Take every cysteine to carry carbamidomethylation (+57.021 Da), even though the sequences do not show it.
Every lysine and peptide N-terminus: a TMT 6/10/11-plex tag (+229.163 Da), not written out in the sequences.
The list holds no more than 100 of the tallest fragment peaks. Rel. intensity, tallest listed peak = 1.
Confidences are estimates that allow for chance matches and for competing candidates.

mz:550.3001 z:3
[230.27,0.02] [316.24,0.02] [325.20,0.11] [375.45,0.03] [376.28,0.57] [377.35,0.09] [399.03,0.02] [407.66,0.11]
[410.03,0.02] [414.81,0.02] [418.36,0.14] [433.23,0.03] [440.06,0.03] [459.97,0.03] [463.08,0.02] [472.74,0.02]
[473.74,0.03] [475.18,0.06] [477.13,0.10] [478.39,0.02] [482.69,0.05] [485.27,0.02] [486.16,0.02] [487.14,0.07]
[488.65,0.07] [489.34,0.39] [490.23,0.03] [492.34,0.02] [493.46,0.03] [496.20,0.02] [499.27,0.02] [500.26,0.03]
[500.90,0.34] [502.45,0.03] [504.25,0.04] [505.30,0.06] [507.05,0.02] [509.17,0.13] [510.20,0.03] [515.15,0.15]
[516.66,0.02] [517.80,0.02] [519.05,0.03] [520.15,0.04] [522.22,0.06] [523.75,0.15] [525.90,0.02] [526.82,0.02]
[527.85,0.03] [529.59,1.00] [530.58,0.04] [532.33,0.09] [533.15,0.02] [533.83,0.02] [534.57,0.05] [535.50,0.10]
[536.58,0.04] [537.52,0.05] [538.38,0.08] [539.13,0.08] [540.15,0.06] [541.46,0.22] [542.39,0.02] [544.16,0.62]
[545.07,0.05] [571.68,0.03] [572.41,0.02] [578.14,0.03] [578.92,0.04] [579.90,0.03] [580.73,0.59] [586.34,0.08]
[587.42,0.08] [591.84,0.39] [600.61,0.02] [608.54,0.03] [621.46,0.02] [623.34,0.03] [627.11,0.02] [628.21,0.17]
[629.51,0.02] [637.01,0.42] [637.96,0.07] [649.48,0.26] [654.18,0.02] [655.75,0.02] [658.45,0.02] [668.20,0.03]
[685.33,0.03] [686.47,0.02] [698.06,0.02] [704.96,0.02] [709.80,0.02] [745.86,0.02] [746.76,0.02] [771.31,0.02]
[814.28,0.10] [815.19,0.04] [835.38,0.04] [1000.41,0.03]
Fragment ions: 376.28: y1; 489.34: y2; 649.48: y3; 325.20: y3(2+); 835.38: y4; 418.36: y4(2+); 486.16: b2; 685.33: b4; 814.28: b5; 407.66: b5(2+); 1000.41: b6; 500.90: b6(2+); 580.73: b7(2+); 637.01: b8(2+); 628.21: b8-18(2+); 544.16: parent-18(3+); 377.35: y1 13C; 490.23: y2 13C; 815.19: b5 13C
Matches: {"QQAQEWCIK": 0.95}
Modifications: only the fixed ones
Formula: C67[13C]8H119N17[15N]2O20S
Error: -1.4 ppm
Matched intensity: 47%
Bond coverage: 6 of 8
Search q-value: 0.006
Protein match: Alpha- and gamma-adaptin-binding protein p34 (Aagab, Q8R2R3)
Protein's organism: Mus musculus
Neutral mass: 1647.878 Da

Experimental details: The sample was obtained from Mus musculus. The enzyme used for digestion was trypsin. Tandem mass spectra were obtained by CID. Fragment masses are of low resolution, good to about 0.5 m/z.